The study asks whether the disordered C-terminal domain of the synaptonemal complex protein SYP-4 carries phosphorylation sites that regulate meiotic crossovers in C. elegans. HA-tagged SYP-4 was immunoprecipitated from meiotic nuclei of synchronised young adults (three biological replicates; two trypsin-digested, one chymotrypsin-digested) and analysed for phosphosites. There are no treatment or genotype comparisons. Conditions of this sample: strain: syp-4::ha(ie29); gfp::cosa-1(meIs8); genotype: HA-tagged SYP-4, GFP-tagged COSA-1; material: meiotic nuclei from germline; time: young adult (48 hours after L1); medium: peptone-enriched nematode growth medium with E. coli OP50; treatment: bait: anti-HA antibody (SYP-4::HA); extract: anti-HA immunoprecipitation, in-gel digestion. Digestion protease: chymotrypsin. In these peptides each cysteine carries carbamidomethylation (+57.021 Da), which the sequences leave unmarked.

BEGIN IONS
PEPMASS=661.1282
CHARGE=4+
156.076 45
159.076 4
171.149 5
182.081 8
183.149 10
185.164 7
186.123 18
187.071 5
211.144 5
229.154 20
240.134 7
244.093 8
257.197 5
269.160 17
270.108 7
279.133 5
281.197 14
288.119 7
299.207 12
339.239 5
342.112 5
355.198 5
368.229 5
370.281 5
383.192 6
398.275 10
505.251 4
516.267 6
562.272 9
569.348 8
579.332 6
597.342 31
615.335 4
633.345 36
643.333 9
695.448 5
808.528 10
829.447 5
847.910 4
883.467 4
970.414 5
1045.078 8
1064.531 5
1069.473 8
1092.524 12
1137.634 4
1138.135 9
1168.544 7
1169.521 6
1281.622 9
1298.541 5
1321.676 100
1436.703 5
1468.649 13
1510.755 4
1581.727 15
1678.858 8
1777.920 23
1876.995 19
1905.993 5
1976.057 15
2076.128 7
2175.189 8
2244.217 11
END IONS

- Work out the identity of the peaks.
  y1 156.076; b2 186.123; y2 269.160; b3-H2O 281.197; b3 299.207; y19 2244.217; b4 398.275; b20++ iso1 1138.135; b19 2175.189; b18 2076.128; internal-PIK 339.239; y12 1436.703; a4 370.281; y16 1905.993; internal-PIKKEV 695.448; y3 368.229; b20++ 1137.634

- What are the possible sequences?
  GKLVPIKKEVIPDREEDEVVVIH (confidence 99%)